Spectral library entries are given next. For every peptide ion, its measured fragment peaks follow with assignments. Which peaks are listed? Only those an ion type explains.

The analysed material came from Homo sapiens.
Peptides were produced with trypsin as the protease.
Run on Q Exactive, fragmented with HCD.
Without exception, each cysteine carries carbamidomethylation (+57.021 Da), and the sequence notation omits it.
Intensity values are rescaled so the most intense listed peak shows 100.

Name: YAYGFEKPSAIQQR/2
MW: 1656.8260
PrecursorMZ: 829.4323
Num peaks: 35
120.08 8 imm. F
136.08 27 imm. Y
175.12 8 y1
205.10 3 GF internal
207.12 10 a2
221.09 2 YG internal
235.11 14 b2
240.14 9 EK-H2O internal
258.15 3 EK internal
277.12 3 FE internal
292.13 3 AYG internal
303.18 2 y2
334.15 3 GFE internal
368.16 7 YGF internal
398.18 3 b3
431.24 6 y3
439.20 6 AYGF internal
455.20 6 b4
464.28 3 y8²⁺
544.33 3 y4
615.36 2 y5
630.85 11 y11²⁺
702.40 4 y6
712.38 23 y12²⁺
731.31 5 b6
747.90 9 y13²⁺
782.43 3 y7-NH3
799.45 100 y7
820.93 7 precursor-NH3²⁺
859.42 3 b7
927.55 23 y8
1056.60 20 y9
1203.66 6 y10
1260.69 13 y11
1423.74 5 y12
ID confidence: 0.99

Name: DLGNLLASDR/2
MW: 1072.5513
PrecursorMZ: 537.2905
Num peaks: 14
86.10 100 imm. L/I
87.06 6 imm. N
88.04 11 a1
175.12 10 y1
201.13 54 a2
229.12 17 b2
285.16 7 LGN internal
286.14 6 b3
377.18 5 y3
448.22 16 y4
561.31 22 y5
674.39 13 y6
828.42 6 y8-NH3
845.46 20 y8
ID confidence: 0.99